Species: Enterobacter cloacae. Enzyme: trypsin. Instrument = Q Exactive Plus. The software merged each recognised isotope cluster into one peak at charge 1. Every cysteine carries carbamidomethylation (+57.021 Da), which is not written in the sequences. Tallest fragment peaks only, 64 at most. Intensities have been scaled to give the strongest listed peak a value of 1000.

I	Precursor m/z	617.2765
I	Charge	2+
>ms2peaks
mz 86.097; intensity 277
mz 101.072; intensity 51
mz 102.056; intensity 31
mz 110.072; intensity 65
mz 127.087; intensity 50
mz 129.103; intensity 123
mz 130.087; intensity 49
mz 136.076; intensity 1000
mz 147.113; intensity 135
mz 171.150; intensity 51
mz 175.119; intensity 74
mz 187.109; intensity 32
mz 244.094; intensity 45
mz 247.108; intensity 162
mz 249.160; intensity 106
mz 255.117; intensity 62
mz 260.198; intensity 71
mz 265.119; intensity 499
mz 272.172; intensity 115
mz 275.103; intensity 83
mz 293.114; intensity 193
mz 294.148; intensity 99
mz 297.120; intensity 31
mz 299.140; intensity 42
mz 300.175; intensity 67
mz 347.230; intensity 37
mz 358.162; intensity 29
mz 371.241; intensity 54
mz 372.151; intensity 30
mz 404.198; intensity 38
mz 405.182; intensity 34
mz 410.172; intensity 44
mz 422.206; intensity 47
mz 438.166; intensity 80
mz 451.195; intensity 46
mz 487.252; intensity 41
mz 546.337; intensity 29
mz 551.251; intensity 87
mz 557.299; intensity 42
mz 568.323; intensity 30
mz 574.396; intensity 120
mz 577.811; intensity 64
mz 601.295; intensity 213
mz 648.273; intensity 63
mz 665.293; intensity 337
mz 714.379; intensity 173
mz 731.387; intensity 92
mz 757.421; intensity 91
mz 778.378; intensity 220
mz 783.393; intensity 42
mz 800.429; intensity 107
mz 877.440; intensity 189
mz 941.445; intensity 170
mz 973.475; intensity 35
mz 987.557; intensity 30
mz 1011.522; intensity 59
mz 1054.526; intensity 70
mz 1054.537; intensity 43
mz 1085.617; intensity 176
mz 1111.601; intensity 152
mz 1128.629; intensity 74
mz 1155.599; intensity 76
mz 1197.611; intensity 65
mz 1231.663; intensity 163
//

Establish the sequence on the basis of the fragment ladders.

The precursor appears at m/z 617.2765 with charge 2+; its neutral mass is 1232.538 Da.

y ladder, read from the C-terminal end, beginning with water plus a proton (19.018):
y1 147.113: +128.095 = K
y2 294.148: +147.035 = M(+15.99)
y3 422.206: +128.058 = Q
y4 551.251: +129.045 = E
y5 665.293: +114.042 = N
y6 778.378: +113.085 = L/I
y7 941.445: +163.067 = Y
MH+ - last y ion: 292.10 = a gap, perhaps E + Y

Partial sequence: [gap 292.10]YLNEQM[Oxidation]K. Mass does not tell L from I, so L stands for either.

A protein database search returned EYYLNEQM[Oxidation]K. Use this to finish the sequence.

The gap of 292.10 is EY, calculated 292.106.
Its calculated mass is 1232.538 Da, and the precursor gives 1232.538.

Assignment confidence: near certain, 99%
Peak identities: {"imm. Y": 136.076, "a2": 265.119, "y5": 665.293, "imm. L/I": 86.097, "y6": 778.378, "y5-CH4SO": 601.295, "b2": 293.114, "y7-CH4SO": 877.440, "y6-CH4SO": 714.379, "y7": 941.445, "y1": 147.113, "y1-H2O": 129.103, "y2": 294.148, "y4": 551.251, "b2-H2O": 275.103, "b3-H2O": 438.166, "y5-NH3": 648.273, "imm. Q": 101.072, "y1-NH3": 130.087, "y3": 422.206, "internal NE": 244.094, "y4-CH4SO": 487.252, "y3-H2O": 404.198, "y3-NH3": 405.182, "a1": 102.056, "internal NEQ": 372.151}